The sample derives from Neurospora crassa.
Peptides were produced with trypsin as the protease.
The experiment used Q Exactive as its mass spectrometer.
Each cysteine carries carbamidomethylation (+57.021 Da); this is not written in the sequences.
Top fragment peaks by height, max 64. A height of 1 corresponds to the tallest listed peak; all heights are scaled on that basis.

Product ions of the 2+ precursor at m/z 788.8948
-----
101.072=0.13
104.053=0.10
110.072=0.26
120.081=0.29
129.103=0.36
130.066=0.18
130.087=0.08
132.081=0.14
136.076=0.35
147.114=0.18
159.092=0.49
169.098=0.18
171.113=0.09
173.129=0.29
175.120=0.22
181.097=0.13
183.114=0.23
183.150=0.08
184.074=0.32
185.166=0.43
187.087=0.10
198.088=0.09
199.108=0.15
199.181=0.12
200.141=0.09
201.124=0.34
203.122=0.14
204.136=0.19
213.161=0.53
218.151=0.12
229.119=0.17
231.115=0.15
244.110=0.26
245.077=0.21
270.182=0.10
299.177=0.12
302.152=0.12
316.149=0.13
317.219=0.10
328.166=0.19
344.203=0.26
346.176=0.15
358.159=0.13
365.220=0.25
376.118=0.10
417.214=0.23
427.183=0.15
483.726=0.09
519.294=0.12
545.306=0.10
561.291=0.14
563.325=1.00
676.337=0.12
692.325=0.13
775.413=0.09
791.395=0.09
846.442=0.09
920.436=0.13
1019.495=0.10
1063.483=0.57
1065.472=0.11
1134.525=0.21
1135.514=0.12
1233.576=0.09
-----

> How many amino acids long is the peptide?
Length: 14 residues.

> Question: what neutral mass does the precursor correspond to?
Computed: 1575.775 Da. Method: (m/z − 1.00728) × 2.

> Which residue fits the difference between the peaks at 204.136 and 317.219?
A gap of 113.083 fits leucine or isoleucine (L/I), residue mass 113.084.

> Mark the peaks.
m/z 104.053: immonium M
m/z 129.103: y1-H2O
m/z 130.087: y1-NH3
m/z 147.114: y1
m/z 173.129: a2
m/z 183.114: b2-H2O
m/z 201.124: b2
m/z 204.136: y2
m/z 317.219: y3
m/z 561.291: y5
m/z 692.325: y6
m/z 791.395: y7
m/z 920.436: y8
m/z 1019.495: y9

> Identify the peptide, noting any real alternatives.
1. ISLDEVEVMDELGK (confidence 0.99)

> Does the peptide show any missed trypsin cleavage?
No, none.

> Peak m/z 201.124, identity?
You are looking at b2 at m/z 201.124, which corresponds to the first 2 residues (IS), charge 1+.

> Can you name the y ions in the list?
y1, y2, y3, y5, y6, y7, y8 and y9.